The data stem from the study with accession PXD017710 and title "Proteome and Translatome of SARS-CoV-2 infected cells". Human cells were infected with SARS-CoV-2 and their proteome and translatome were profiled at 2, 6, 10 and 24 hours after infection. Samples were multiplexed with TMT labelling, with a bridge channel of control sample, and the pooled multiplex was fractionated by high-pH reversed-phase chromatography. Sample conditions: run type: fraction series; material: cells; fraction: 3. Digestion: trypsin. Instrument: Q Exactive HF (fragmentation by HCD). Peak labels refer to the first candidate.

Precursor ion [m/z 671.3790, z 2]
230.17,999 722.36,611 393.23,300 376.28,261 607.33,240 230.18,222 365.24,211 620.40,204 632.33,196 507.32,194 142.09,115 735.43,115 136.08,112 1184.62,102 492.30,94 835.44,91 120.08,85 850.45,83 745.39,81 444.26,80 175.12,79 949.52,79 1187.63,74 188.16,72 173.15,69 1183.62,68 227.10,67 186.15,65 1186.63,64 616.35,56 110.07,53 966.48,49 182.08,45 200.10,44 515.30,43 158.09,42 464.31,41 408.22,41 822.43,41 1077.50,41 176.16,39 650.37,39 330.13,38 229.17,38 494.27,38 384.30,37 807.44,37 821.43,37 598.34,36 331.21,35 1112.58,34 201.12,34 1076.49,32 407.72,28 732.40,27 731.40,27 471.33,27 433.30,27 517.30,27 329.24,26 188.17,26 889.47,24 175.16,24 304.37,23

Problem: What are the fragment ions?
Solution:
* 376.28 = y1 +K(+229.16)
* 507.32 = y2 +M
* 620.40 = y3 +I
* 735.43 = y4 +D
* 850.45 = y5 +D
* 949.52 = y6 +V
* 393.23 = b1 +(+229.16)-Y
* 492.30 = b2 +V
* 607.33 = b3 +D
* 722.36 = b4 +D
* 835.44 = b5 +I
* 966.48 = b6 +M
* 365.24 = a1
* 464.31 = a2
* 807.44 = a5
* 330.13 = internal-VDD
* 136.08 = Y immonium
* 230.17 = tag ion

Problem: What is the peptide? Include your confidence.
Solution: (+229.16)-YVDDIMK(+229.16)
Reliability: 99%
Next best: none

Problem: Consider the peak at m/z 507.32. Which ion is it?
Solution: m/z 507.32 is identified as y2, representing the last 2 residues (MK), charge 1+.